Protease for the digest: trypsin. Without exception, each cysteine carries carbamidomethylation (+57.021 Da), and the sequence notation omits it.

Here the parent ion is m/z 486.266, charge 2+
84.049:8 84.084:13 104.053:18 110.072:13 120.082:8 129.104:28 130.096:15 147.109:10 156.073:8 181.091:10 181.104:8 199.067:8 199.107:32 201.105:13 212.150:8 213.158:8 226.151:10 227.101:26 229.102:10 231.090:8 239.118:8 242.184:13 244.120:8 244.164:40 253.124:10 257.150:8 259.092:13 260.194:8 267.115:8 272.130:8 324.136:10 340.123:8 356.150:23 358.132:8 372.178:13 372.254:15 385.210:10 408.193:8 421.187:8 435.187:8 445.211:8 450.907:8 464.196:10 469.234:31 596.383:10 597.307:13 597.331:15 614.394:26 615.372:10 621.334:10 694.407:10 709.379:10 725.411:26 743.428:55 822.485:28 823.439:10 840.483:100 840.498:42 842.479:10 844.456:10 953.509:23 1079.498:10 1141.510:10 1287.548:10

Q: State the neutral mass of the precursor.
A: Computed: 970.517 Da. Method: (m/z − 1.00728) × 2.

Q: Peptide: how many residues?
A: It has 8 residues.

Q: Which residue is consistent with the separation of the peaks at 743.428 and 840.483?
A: The gap comes to 97.055. The residue that fits is proline (P), residue mass 97.053.

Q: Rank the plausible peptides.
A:
1. MPEELKPK: 99%

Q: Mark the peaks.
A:
imm. M: 104.053
y1-H2O: 129.104
y1: 147.109
a2: 201.105
y2-H2O: 226.151
b2: 229.102
y2: 244.164
b3-H2O: 340.123
b3: 358.132
internal EEL: 372.178
y3: 372.254
internal PEEL: 469.234
y5-H2O: 596.383
y5: 614.394
y6-H2O: 725.411
y6: 743.428
y7-H2O: 822.485
y7-NH3: 823.439
y7: 840.483

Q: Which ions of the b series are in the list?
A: b2 and b3.

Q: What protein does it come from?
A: D-amino acid dehydrogenase (dadA, A3KEZ1, Helicobacter pylori), residues 274 to 281 (shared; other genes: 32).

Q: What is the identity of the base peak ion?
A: What appears at m/z 840.483 is y7, namely the last 7 residues (PEELKPK), charge 1+.

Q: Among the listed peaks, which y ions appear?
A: y1, y2, y3, y5, y6 and y7.